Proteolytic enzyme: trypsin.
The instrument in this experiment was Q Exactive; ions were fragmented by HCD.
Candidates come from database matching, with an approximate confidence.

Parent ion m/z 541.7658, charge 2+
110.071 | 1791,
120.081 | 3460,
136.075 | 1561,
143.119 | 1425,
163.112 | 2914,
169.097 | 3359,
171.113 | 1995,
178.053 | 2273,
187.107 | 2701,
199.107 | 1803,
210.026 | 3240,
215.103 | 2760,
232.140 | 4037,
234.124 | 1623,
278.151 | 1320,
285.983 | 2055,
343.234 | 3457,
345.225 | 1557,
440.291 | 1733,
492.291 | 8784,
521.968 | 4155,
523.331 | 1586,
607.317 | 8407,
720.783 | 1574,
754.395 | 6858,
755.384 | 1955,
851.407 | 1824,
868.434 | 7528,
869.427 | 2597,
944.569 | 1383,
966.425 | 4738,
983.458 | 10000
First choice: VDNFDFLGR
Estimated probability: 99%
Next best: none
Chemical formula: C49H71N13O15 | Precursor mass error: -2.0 ppm
Fragment matches:
232.14 y2
345.23 y3
492.29 y4
607.32 y5
754.40 y6
868.43 y7
983.46 y8
215.10 b2
851.41 b7
966.43 y8-NH3
187.11 a2
143.12 internal LG-CO
171.11 internal LG
120.08 immonium F